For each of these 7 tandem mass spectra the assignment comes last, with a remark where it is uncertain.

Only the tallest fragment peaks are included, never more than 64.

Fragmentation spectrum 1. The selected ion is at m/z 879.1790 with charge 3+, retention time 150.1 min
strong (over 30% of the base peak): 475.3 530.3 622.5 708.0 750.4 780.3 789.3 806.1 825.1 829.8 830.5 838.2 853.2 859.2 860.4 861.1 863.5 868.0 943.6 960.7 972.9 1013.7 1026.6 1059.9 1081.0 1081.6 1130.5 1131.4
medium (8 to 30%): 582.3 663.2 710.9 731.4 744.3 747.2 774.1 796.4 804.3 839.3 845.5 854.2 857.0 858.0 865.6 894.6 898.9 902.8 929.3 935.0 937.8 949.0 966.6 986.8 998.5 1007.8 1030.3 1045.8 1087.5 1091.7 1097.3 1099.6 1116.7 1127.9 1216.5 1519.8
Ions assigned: 475.3 y2 | 530.3 y7^2+ | 622.5 y3 | 750.4 y4 or b7 | 789.3 b15^2+ | 943.6 y15^2+ or b18^2+ | 998.5 b19-H2O^2+ | 1007.8 b19^2+ | 1059.9 y7 | 1081.0 b20^2+ | 1091.7 b10 | 1099.6 y8-NH3 | 1116.7 y8 | 1130.5 b21^2+ | 1519.8 b14
Ranking:
#1 VPFIHVGNQVVSELGPIVQFVK(tmt) (confidence 0.80)

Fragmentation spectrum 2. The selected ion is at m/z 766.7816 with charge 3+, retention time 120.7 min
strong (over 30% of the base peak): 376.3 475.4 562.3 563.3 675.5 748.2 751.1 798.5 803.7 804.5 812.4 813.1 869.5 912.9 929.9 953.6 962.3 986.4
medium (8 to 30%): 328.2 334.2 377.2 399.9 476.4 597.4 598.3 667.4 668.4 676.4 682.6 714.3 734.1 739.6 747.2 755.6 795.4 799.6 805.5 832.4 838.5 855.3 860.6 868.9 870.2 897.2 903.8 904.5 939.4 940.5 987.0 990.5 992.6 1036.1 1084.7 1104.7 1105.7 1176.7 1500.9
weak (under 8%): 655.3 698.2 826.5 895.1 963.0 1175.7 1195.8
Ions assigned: 328.2 b3 | 376.3 y1 | 377.2 y1 iso1 | 399.9 b5^2+ | 475.4 y2 | 476.4 y2 iso1 | 562.3 y3 | 563.3 y3 iso1 | 598.3 b9^2+ | 655.3 b10^2+ | 675.5 y4 | 676.4 y4 iso1 | 748.2 b11^2+ | 751.1 y11^2+ | 798.5 b5 | 799.6 b5 iso1 | 804.5 y5 | 805.5 y5 iso1 | 812.4 b12^2+ | 868.9 b13^2+ | 912.9 b14^2+ | 929.9 y12^2+ | 962.3 b15^2+ | 986.4 y13^2+ | 990.5 y6 | 992.6 b7-H2O | 1036.1 y14^2+ | 1104.7 y7 | 1105.7 b8-H2O | 1175.7 y8 | 1176.7 b9-H2O | 1500.9 y11
Ranking:
#1 MPVIK(tmt)PDIANWELSVK(tmt) (confidence 0.99)

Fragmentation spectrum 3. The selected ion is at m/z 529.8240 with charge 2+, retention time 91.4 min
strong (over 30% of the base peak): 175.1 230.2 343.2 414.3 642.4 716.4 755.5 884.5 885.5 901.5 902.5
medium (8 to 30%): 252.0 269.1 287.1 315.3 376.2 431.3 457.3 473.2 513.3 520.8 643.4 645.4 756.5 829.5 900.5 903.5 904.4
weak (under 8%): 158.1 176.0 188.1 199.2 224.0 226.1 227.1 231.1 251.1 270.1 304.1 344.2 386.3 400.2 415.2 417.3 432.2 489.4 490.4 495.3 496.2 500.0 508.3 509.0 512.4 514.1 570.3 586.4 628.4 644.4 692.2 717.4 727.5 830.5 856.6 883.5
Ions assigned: 230.2 b2 | 315.3 a3 | 343.2 b3 | 376.2 y1 | 457.3 b4 | 473.2 y6^2+ | 489.4 y2 | 490.4 y2 iso1 | 520.8 precursor-H2O^2+ | 570.3 b5 | 716.4 y4 | 717.4 y4 iso1 | 829.5 y5 | 830.5 y5 iso1
Ranking:
#1 NDINILK(tmt) (confidence 0.75)
#2 (tmt)-LADLIER (confidence 0.10)
More than one sequence is compatible with the scan.

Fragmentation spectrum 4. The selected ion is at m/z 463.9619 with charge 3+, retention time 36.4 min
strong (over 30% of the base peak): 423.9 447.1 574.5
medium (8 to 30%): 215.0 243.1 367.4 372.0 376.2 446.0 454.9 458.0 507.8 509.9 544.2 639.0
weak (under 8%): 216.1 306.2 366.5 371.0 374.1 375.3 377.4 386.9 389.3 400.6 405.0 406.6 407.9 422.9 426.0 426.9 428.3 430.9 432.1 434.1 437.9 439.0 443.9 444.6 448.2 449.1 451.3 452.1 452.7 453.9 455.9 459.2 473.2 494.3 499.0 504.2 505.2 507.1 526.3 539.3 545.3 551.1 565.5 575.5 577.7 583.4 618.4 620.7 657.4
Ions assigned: 215.0 a2 | 243.1 b2 | 367.4 y2^2+ | 372.0 b3 | 376.2 y1 | 423.9 y3^2+ | 458.0 precursor-H2O^3+ | 507.8 b7^2+ | 509.9 y5^2+ | 544.2 b5 | 545.3 b5 iso1 | 574.5 y6^2+ | 639.0 y7^2+ | 657.4 b6
Ranking:
#1 IEETALK(tmt)K(tmt) (confidence 0.99)

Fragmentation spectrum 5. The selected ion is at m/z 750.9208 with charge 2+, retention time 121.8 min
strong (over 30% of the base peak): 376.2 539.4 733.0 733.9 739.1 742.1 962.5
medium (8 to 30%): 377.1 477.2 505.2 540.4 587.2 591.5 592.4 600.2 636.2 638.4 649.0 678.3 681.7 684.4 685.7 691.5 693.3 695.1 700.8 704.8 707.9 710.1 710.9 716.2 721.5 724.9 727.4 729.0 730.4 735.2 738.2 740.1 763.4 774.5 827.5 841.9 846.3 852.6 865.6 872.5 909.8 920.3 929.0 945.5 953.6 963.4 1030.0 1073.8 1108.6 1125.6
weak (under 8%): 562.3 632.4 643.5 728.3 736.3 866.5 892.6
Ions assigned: 376.2 y1 | 377.1 y1 iso1 | 477.2 a4 | 505.2 b4 | 539.4 y2 | 540.4 y2 iso1 | 636.2 b5 | 638.4 y3 | 742.1 precursor-H2O^2+ | 846.3 b7-NH3 | 865.6 y5 | 866.5 y5 iso1 | 945.5 b8-NH3 | 962.5 b8 | 963.4 b8 iso1 | 1108.6 b9-NH3 | 1125.6 b9
Ranking:
#1 IYLDMLNVYK(tmt) (confidence 0.99)

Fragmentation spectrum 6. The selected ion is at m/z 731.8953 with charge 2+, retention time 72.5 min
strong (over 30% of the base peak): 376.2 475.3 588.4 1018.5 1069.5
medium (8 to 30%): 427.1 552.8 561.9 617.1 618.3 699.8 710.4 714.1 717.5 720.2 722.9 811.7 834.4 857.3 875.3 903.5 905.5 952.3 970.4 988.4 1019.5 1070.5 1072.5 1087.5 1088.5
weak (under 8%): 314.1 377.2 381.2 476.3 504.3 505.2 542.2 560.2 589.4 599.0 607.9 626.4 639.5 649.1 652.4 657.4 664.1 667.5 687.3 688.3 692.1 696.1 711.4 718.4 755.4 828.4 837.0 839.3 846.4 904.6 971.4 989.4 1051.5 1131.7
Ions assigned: 314.1 b3-H2O | 376.2 y1 | 377.2 y1 iso1 | 427.1 b4-H2O | 475.3 y2 | 476.3 y2 iso1 | 542.2 b5-H2O | 560.2 b5 | 588.4 y3 | 589.4 y3 iso1 | 617.1 b6 or y9^2+ | 667.5 y10^2+ | 717.5 y4 | 718.4 y4 iso1 | 722.9 precursor-H2O^2+ | 828.4 y5-H2O | 857.3 b8-H2O | 875.3 b8 | 903.5 y6 | 904.6 y6 iso1 | 970.4 b9-H2O | 971.4 b9-H2O iso1 | 988.4 b9 | 989.4 b9 iso1 | 1018.5 y7 | 1019.5 y7 iso1 | 1069.5 b10-H2O | 1070.5 b10-H2O iso1 | 1087.5 b10 | 1088.5 b10 iso1 | 1131.7 y8
Ranking:
#1 ETTIDGEELVK(tmt) (confidence 0.99)

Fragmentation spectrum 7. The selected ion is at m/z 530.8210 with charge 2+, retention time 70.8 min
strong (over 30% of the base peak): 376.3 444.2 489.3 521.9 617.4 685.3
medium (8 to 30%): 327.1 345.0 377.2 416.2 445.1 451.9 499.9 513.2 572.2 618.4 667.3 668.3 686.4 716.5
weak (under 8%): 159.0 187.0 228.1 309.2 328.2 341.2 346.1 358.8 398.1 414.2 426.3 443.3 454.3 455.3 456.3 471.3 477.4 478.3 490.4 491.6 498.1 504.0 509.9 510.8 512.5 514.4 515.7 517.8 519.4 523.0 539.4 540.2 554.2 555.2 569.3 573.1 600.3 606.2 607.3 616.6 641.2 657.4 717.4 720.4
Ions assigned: 327.1 b3-H2O | 345.0 b3 | 358.8 y4^2+ | 376.3 y1 | 377.2 y1 iso1 | 416.2 a4 | 444.2 b4 | 445.1 b4 iso1 | 451.9 y5^2+ | 489.3 y2 | 490.4 y2 iso1 | 521.9 precursor-H2O^2+ | 554.2 b5-H2O | 555.2 b5-NH3 | 572.2 b5 | 573.1 b5 iso1 | 600.3 y3-NH3 | 617.4 y3 | 618.4 y3 iso1 | 657.4 a6 | 667.3 b6-H2O | 685.3 b6 | 686.4 b6 iso1 | 716.5 y4 | 717.4 y4 iso1
Ranking:
#1 GTWVQLK(tmt) (confidence 0.99)

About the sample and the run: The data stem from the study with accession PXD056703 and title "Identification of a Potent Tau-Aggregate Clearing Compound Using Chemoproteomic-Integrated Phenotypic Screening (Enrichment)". In terms of species, the sample is from Homo sapiens. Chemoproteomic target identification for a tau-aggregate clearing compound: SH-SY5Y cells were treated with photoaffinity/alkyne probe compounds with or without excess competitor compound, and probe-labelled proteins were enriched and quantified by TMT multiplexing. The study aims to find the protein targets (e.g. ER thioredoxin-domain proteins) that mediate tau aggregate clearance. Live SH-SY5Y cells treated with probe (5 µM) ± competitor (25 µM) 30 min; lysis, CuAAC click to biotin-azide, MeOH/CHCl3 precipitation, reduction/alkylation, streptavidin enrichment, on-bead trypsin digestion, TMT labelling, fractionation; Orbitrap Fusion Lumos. The sample: strain: SH-SY5Y; material: cell lysate; extract: streptavidin enrichment of probe-labelled proteins. Protease: trypsin. Instrument and fragmentation method: Orbitrap Fusion Lumos, CID. MS2 resolution: low (0.5 m/z tolerance).